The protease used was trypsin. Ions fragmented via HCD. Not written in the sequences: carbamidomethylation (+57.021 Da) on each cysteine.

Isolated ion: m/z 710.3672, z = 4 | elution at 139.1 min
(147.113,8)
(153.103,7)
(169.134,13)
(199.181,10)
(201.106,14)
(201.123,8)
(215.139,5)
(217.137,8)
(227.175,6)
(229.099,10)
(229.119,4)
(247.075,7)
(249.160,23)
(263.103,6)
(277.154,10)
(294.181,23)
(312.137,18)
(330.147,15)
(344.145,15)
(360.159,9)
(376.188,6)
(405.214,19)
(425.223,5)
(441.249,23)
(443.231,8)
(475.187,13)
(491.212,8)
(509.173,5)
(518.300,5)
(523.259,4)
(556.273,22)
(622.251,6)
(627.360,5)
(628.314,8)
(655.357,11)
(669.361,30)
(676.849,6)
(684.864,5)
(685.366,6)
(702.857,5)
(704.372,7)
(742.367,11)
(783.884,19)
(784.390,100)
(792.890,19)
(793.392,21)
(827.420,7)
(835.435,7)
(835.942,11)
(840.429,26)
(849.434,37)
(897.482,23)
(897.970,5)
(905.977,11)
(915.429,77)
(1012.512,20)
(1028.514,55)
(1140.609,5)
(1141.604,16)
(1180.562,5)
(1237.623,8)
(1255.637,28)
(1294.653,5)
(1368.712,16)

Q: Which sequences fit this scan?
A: YLQLHEIDKDPMTLIIMDIDFFK
Match confidence: high

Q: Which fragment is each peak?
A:
147.11  y1
294.18  y2
441.25  y3
556.27  y4
669.36  y5
915.43  y7
1028.51  y8
1141.60  y9
277.15  b2
405.21  b3
518.30  b4
655.36  b5
784.39  b6
897.48  b7
1012.51  b8
1140.61  b9
1255.64  b10
628.31  b10(2+)
676.85  b11(2+)
742.37  b12(2+)
792.89  b13(2+)
849.43  b14(2+)
905.98  b15(2+)
1237.62  b10-18
783.88  b13-18(2+)
840.43  b14-18(2+)
249.16  a2
627.36  a5
199.18  int LI-28
201.11  int PM-28
201.12  int ID-28
215.14  int TL
227.18  int LI
229.10  int PM
229.12  int ID
247.08  int MD
263.10  int DF
312.14  int PMT-18
330.15  int PMT
344.15  int DID
360.16  int IMD
376.19  int IDF
443.23  int PMTL
475.19  int MDID
491.21  int DIDF
523.26  int IDFF
793.39  b13(2+) 13C

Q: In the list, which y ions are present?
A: y1, y2, y3, y4, y5, y7, y8 and y9.

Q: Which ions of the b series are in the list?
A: b2, b3, b4, b5, b6, b7, b8, b9, b10, b11, b12, b13, b14 and b15.

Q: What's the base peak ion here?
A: The ion at m/z 784.390 is b6, corresponding to the first 6 residues (YLQLHE), charge 1+.